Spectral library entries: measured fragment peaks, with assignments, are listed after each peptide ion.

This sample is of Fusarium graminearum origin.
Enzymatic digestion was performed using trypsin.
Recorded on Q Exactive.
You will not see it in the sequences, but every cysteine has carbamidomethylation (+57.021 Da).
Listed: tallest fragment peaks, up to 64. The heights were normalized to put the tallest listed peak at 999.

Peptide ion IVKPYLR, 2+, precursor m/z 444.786
<pre>
69.071;19
70.066;145 immonium P
72.082;123 immonium V
73.048;82
84.082;282 immonium K-NH3
86.097;647 immonium L/I
91.058;19
92.282;22
101.108;18 immonium K
129.103;999
130.087;14
141.103;28
147.114;15
149.045;56
167.055;20
169.097;20
175.120;114 y1
183.150;18
185.165;427 a2
213.160;71 b2
225.044;21
228.172;84 int VK
233.129;24 int PY-CO
261.124;55 int PY
261.153;14
262.160;15
271.178;39 y2-NH3
274.664;59 y4²⁺
288.203;16 y2
324.984;12
330.198;66 y5-NH3²⁺
338.712;150 y5²⁺
341.018;109
359.029;192
374.207;21 int PYL
388.248;12 y6²⁺
434.241;11 y3-NH3
451.267;26 y3
502.304;12 int KPYL
514.280;10
531.295;63 y4-NH3
548.321;947 y4
658.407;12
659.394;33 y5-NH3
676.416;290 y5
775.486;79 y6
</pre>
Assignment confidence: very strong, 99%

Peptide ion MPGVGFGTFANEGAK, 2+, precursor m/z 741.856
<pre>
104.053;355 immonium M
120.081;129 immonium F
127.087;47 int PG-CO
129.103;249 y1-H2O
130.087;89 y1-NH3
147.113;178 y1
155.082;514 int PG
157.097;36 int GV
172.109;51
177.102;44 int GF-CO
181.097;126
201.106;216 a2
205.098;32 int GF
218.151;67 y2
219.113;33 int FA
226.156;251
229.101;340 b2
238.119;82
244.093;48 int NE
254.151;449 int PGV
275.172;266 y3
283.177;68
286.123;624 b3
288.133;30
311.172;202 int PGVG
333.156;32 int FAN
333.192;32
357.196;519 a4
366.217;128
385.191;198 b4
386.200;71 y4-H2O
404.215;117 y4
430.246;164
442.213;54 b5
458.242;73 int PGVGF
501.234;47 y5-NH3
512.244;43
513.290;32
518.258;198 y5
540.766;47
572.264;33 y6-NH3
589.293;277 y6
598.304;51
667.332;148 y14-H2O²⁺
676.338;527 y14²⁺
677.328;42
692.289;30
732.847;37 precursor-H2O²⁺
736.363;174 y7
827.732;35
834.409;43
837.409;137 y8
864.356;34
876.408;41 b9-H2O
894.434;614
1041.505;265 y10
1080.504;87 y11-H2O
1098.526;999 y11
1100.516;55
1179.561;33
1197.588;151 y12
1254.615;405 y13
1256.605;44
1351.650;92
</pre>
Assignment confidence: very strong, 99%